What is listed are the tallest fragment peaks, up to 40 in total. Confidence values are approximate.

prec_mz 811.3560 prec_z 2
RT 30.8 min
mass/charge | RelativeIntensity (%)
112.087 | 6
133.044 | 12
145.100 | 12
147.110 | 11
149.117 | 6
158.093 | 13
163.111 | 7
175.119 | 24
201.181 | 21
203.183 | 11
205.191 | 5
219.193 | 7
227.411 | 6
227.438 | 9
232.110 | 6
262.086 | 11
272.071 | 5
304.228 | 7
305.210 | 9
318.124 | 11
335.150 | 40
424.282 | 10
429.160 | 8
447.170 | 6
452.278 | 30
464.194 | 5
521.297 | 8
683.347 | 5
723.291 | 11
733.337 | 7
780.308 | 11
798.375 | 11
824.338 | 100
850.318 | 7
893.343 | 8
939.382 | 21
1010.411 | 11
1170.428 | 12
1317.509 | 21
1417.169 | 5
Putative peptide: [iTRAQ8plex]-FC[Carbamidomethyl]AN[Deamidated]TC[Carbamidomethyl]VEC[Carbamidomethyl]R
Estimated probability: 0.99
Modifications: an iTRAQ 8-plex tag on the N-terminus, carbamidomethylation on C2, deamidation on N4, carbamidomethylation on C6 and carbamidomethylation on C9; Calculated monoisotopic mass: 1620.7001 Da; Explained intensity: 61%; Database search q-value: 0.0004; Source protein: FHL1/2/3/5 N-terminal LIM domain-containing protein (A0A452DKA9); Location: 35-44; Order taken from the database: C6-V7
Identified fragments: immonium R-NH3 112.087; immonium C(cam) 133.044; y1-NH3 158.093; y1 175.119; TC[Carbamidomethyl] internal 262.086; tag ion 305.210; y2-NH3 318.124; y2 335.150; a1 424.282; y3-NH3 447.170; b1 452.278; y3 464.194; b3 683.347; y5 723.291; b4 798.375; y6 824.338; y8 1010.411; y9 1170.428

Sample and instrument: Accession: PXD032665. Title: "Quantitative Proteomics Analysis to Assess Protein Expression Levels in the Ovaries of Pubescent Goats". The sample comes from Capra hircus. Cleavage enzyme: trypsin. Mass spectrometer: Q Exactive HF.